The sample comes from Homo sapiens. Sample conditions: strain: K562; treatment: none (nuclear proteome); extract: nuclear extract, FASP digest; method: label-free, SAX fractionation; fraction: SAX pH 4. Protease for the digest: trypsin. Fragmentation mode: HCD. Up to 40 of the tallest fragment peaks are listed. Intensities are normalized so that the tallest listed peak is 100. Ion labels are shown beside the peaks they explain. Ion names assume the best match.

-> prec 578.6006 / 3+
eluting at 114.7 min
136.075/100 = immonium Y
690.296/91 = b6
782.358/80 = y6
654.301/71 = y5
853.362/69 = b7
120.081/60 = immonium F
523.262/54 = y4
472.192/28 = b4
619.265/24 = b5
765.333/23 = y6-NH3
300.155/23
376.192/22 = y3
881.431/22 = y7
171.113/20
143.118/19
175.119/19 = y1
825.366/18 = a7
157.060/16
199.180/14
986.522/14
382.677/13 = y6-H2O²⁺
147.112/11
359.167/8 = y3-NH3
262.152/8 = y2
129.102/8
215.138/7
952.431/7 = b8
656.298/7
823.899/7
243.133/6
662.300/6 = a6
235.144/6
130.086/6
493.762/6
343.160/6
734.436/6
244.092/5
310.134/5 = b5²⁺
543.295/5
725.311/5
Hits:
- HGNYFAYVQMFNSR - 0.99
Chemical formula: C79H108N22O21S
Error: +1.1 ppm
Intensity explained: 79%
Bond coverage: 10 of 13
Protein: Nucleolar protein 11 (NOL11, Q9H8H0)
Protein positions: 174-187